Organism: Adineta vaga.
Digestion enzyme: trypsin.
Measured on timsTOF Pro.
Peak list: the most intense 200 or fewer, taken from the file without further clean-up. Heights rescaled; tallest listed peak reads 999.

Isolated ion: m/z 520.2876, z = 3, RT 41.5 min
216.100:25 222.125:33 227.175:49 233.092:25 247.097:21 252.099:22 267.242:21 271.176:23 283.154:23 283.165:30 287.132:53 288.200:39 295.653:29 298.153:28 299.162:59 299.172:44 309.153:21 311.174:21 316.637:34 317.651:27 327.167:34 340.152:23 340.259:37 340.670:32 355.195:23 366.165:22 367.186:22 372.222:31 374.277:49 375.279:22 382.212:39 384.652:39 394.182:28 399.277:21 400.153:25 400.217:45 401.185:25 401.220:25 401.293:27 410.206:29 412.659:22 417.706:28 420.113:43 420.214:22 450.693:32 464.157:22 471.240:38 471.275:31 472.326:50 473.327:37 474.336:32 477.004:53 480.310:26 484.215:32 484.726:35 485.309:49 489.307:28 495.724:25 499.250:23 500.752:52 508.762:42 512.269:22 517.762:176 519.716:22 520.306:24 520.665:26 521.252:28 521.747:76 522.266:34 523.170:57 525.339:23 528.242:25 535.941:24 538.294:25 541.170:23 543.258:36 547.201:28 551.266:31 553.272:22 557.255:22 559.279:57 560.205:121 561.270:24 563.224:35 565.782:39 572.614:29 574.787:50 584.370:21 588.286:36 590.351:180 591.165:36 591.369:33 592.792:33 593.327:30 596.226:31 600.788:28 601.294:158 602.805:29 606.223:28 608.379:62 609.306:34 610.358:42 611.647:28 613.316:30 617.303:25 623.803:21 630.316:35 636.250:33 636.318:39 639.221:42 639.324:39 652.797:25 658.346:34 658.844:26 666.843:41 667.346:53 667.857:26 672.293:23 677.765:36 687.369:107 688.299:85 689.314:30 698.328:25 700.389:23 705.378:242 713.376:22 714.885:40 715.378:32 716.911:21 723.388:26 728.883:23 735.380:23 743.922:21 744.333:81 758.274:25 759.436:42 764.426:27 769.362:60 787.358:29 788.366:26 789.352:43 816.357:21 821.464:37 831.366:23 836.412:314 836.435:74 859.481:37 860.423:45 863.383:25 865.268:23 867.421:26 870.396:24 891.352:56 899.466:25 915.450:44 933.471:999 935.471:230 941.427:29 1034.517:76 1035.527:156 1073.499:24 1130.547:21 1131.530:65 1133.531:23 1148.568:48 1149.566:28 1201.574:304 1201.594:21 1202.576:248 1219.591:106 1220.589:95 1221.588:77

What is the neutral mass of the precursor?
1557.841 Da, the result of (m/z minus 1.00728) times 3.

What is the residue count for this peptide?
It has 14 residues.

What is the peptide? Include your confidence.
ILIANTPMDTDKVK
Confidence: 99%

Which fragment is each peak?
m/z 374.277: y3 +KVK
m/z 489.307: y4 +D
m/z 590.351: y5 +T
m/z 705.378: y6 +D
m/z 836.412: y7 +M
m/z 933.471: y8 +P
m/z 1034.517: y9 +T
m/z 517.762: y9++
m/z 1148.568: y10 +N
m/z 574.787: y10++
m/z 1219.591: y11 +A
m/z 666.843: y12++ +I
m/z 723.388: y13++ +L
m/z 227.175: b2 +IL
m/z 340.259: b3 +I
m/z 525.339: b5 +AN
m/z 687.369: y6-H2O
m/z 410.206: y7-NH3++
m/z 915.450: y8-H2O
m/z 508.762: y9-H2O++
m/z 1130.547: y10-H2O
m/z 1131.530: y10-NH3
m/z 565.782: y10-H2O++
m/z 1201.574: y11-H2O
m/z 601.294: y11-H2O++
m/z 608.379: b6-H2O
m/z 216.100: int NT
m/z 287.132: int ANT
m/z 299.172: int IAN
m/z 400.217: int IANT
m/z 560.205: int PMDTD
m/z 688.299: int PMDTDK
m/z 375.279: y3 isotope
m/z 401.220: int IANT isotope
m/z 667.346: y12++ isotope
m/z 1149.566: y10 isotope
m/z 1202.576: y11-H2O isotope
m/z 1220.589: y11 isotope
m/z 1221.588: y11 2nd isotope

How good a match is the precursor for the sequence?
The mass error is -1.7 ppm, as the calculated m/z is 520.2885.

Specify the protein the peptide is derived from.
T-complex protein 1 subunit beta (JYZ213_LOCUS2808, A0A813PR72, Adineta steineri), residues 244 to 257; number of other genes with the same peptide: 9.

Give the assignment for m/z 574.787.
The ion y10++ accounts for m/z 574.787: the last 10 residues (NTPMDTDKVK), charge 2+.

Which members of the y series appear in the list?
y3, y4, y5, y6, y7, y8, y9, y10, y11, y12 and y13.